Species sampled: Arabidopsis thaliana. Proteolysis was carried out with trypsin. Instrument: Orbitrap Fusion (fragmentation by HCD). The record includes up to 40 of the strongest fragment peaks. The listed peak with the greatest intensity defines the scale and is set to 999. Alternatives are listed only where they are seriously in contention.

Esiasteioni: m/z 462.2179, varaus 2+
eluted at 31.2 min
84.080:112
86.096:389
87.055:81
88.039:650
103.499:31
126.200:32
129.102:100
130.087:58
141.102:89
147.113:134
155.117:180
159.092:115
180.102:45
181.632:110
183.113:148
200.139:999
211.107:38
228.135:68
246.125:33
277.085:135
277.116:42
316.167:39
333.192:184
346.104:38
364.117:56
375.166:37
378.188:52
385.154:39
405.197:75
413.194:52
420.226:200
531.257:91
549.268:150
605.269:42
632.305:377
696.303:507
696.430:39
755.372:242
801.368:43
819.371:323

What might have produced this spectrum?
NIM(+15.99)ESWK
Probability: 99%

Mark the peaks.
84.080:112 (immonium K-NH3)
86.096:389 (immonium L/I)
87.055:81 (a1)
88.039:650 (?)
103.499:31 (?)
126.200:32 (?)
129.102:100 (y1-H2O)
130.087:58 (y1-NH3)
141.102:89 (?)
147.113:134 (y1)
155.117:180 (?)
159.092:115 (immonium W)
180.102:45 (?)
181.632:110 (?)
183.113:148 (?)
200.139:999 (a2)
211.107:38 (b2-NH3)
228.135:68 (b2)
246.125:33 (?)
277.085:135 (internal M(+15.99)E)
277.116:42 (?)
316.167:39 (y2-NH3)
333.192:184 (y2)
346.104:38 (?)
364.117:56 (internal M(+15.99)ES)
375.166:37 (b3)
378.188:52 (?)
385.154:39 (?)
405.197:75 (y6++)
413.194:52 (?)
420.226:200 (y3)
531.257:91 (y4-H2O)
549.268:150 (y4)
605.269:42 (?)
632.305:377 (y5-CH4SO)
696.303:507 (y5)
696.430:39 (?)
755.372:242 (?)
801.368:43 (?)
819.371:323 (?)

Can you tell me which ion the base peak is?
The m/z 200.139 peak is a2, meaning the first 2 residues (NI), charge 1+, minus CO.